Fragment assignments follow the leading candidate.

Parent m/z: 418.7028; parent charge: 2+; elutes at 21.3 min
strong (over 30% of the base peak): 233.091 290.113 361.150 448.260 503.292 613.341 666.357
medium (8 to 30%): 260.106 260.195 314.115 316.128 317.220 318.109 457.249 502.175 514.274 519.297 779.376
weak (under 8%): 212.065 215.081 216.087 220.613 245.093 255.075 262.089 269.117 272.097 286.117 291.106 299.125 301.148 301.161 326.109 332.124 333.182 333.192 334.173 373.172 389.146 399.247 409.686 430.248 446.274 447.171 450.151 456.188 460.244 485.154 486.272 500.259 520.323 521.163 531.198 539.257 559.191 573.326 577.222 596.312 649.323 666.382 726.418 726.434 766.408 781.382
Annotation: y2 +LK at 260.20; y3 +G at 317.22; y4 +M at 448.26; y5 +A at 519.30; y7 +N[-17.0265]Y at 779.38; b3 +GN[-17.0265]Y at 318.11; b4 +A at 389.15; y4-18 at 430.25; b5-18 at 502.18; b6-18 at 559.19; a3 at 290.11; a4 at 361.15; internal AMG at 260.11; internal N[-17.0265]YA at 332.12
Peptide call: GN[-17.0265]YAMGLK (65%)
Neutral mass: 835.391 Da

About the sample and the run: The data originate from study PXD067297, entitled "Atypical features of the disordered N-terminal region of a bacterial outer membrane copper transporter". The sample was taken from Caulobacter vibrioides NA1000. Sample details: strain: NA1000; medium: PYE. Digestion of the proteins employed trypsin. Data were collected on timsTOF Pro.